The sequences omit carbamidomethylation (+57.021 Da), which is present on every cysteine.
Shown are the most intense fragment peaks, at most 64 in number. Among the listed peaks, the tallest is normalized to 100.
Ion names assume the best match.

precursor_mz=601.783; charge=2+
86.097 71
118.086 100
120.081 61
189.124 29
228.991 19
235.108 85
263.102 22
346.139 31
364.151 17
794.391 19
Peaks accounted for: y(1)+ = 118.086 | y(2)+ = 189.124 | b(2)+ = 263.102 | b(3)+ = 364.151 | b(3)-H2O+ = 346.139 | a(2)+ = 235.108 | immonium L/I = 86.097 | immonium F = 120.081
Leading candidate: DFTFTSLSDAV
How sure: 90%
PTMs: none
Calculated monoisotopic mass: 1201.5503 Da
Explained intensity: 92%
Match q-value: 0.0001
Protein match: TldD/PmbA family protein (CCNA_02915, A0A0H3CB00)
Residues: 431-441
Residues whose order the peaks leave open: D1-F2, F4-D9

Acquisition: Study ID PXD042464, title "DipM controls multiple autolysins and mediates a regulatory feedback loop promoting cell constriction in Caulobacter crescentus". The sample was sourced from Caulobacter vibrioides. Conditions of this sample: strain: NA1000 derivative; material: cells; extract: anti-FLAG co-immunoprecipitation after formaldehyde crosslinking. Enzyme used for proteolysis: trypsin. Setup: Q Exactive Plus, HCD.